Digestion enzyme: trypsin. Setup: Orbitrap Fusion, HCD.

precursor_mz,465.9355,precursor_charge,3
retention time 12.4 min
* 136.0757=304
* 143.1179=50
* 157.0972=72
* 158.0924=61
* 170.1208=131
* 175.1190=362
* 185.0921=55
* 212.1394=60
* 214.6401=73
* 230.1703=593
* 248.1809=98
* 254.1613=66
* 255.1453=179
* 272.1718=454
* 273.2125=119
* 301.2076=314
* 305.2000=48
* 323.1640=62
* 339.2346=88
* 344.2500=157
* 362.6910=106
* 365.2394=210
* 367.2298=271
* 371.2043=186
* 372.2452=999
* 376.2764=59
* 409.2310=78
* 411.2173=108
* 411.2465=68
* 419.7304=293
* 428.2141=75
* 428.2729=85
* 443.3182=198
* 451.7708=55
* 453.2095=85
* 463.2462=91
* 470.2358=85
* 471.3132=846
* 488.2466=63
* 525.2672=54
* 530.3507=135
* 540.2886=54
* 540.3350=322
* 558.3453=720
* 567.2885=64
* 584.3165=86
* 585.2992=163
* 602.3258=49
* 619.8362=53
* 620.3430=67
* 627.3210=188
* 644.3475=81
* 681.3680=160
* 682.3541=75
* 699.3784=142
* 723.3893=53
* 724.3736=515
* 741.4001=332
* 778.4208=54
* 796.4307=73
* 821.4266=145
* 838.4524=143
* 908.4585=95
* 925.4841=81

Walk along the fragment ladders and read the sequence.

Given a precursor m/z of 465.9355 and a charge of 3+, the neutral mass equals 1394.785 Da.

y ladder as read from the C-terminus, with water plus a proton (19.018) as the base:
y1 175.1190: +156.1012 = R
y2 272.1718: +97.0528 = P
y3 428.2729: +156.1011 = R
y5 644.3475: +216.0746 = tentatively D + T, or E + S, order unknown
y6 741.4001: +97.0526 = P
y7 838.4524: +97.0523 = P
y8 925.4841: +87.0317 = S
Delta mass, final y ion to intact peptide (MH+): 470.31 = tentatively L/I + Q, after taking off the terminal +229.16, order unknown

From a start of one proton (1.007), the b ions read from the N-terminal end:
b1 301.2076: +300.2003 = A with the terminal +229.16
b2 372.2452: +71.0376 = A
b3 471.3132: +99.0680 = V
b4 558.3453: +87.0321 = S

These steps get as far as (tmt)-AAVSPP[216.0746]RPR, leaving the gaps open.

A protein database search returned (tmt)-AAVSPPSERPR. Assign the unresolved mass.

216.0746: SE, 216.075 by calculation
The peptide's calculated mass is 1394.783 Da.

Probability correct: 99%
Fragment ions: 175.1190 -> y(1) | 272.1718 -> y(2) | 428.2729 -> y(3) | 214.6401 -> y(3)^2 | 644.3475 -> y(5) | 741.4001 -> y(6) | 371.2043 -> y(6)^2 | 838.4524 -> y(7) | 419.7304 -> y(7)^2 | 925.4841 -> y(8) | 463.2462 -> y(8)^2 | 301.2076 -> b(1) | 372.2452 -> b(2) | 471.3132 -> b(3) | 558.3453 -> b(4) | 158.0924 -> y(1)-NH3 | 254.1613 -> y(2)-H2O | 255.1453 -> y(2)-NH3 | 411.2465 -> y(3)-NH3 | 540.2886 -> y(4)-NH3 | 627.3210 -> y(5)-NH3 | 723.3893 -> y(6)-H2O | 724.3736 -> y(6)-NH3 | 362.6910 -> y(6)-NH3^2 | 821.4266 -> y(7)-NH3 | 411.2173 -> y(7)-NH3^2 | 908.4585 -> y(8)-NH3 | 540.3350 -> b(4)-H2O | 273.2125 -> a(1) | 344.2500 -> a(2) | 443.3182 -> a(3) | 530.3507 -> a(4) | 157.0972 -> internal SP-CO | 185.0921 -> internal SP | 470.2358 -> internal PSER | 567.2885 -> internal PPSER | 230.1703 -> whole tag